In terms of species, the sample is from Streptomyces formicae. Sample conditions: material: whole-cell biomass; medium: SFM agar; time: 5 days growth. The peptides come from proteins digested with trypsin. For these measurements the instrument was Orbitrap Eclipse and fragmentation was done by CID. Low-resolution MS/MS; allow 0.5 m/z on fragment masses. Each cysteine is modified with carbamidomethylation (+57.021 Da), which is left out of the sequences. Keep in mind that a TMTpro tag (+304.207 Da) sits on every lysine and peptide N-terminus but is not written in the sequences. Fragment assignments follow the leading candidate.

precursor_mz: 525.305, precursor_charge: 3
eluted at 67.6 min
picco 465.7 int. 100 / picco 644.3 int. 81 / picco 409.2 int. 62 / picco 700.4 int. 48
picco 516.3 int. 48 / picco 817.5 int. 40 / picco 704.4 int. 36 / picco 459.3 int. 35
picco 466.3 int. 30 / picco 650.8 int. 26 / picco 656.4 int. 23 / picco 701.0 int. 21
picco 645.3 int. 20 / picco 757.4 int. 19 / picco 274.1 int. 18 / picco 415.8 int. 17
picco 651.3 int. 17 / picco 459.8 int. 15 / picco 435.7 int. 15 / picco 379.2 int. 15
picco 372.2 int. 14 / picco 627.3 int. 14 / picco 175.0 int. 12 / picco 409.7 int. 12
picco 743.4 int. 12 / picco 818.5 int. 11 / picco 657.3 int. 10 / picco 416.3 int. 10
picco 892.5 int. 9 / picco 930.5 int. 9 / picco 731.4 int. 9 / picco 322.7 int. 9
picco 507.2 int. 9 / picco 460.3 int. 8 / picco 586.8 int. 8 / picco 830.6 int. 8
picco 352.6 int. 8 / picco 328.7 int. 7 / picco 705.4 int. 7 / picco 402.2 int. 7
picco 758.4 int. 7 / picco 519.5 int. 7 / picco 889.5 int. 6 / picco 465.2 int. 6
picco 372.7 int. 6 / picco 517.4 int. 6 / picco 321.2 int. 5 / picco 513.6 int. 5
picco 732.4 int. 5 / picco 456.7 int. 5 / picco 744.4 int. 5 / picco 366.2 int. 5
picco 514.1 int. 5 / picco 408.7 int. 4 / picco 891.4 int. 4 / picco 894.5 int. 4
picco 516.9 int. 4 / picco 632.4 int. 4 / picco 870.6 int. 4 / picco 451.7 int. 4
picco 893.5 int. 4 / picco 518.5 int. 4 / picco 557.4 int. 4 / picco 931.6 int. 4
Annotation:
* 175.0 = y_1
* 274.1 = y_2
* 402.2 = y_3
* 516.3 = y_4
* 644.3 = y_5
* 322.7 = y_5++
* 757.4 = y_6
* 379.2 = y_6++
* 870.6 = y_7
* 435.7 = y_7++
* 704.4 = b_4
* 817.5 = b_5
* 409.2 = b_5++
* 930.5 = b_6
* 465.7 = b_6++
* 586.8 = b_8++
* 650.8 = b_9++
* 700.4 = b_10++
* 627.3 = y_5-NH3
* 557.4 = b_3-H2O
* 645.3 = y_5 M+1
* 705.4 = b_4 M+1
* 758.4 = y_6 M+1
* 818.5 = b_5 M+1
* 931.6 = b_6 M+1
Best candidate: NVGELIQNQVR (99%)
Formula: C61[13C]7H117N19[15N]2O21 | Calculated monoisotopic mass: 1572.8908 Da | Intensity explained: 63% | Bond coverage: 7 of 10 | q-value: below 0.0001 | Order not fixed by the main ion series: N1-E4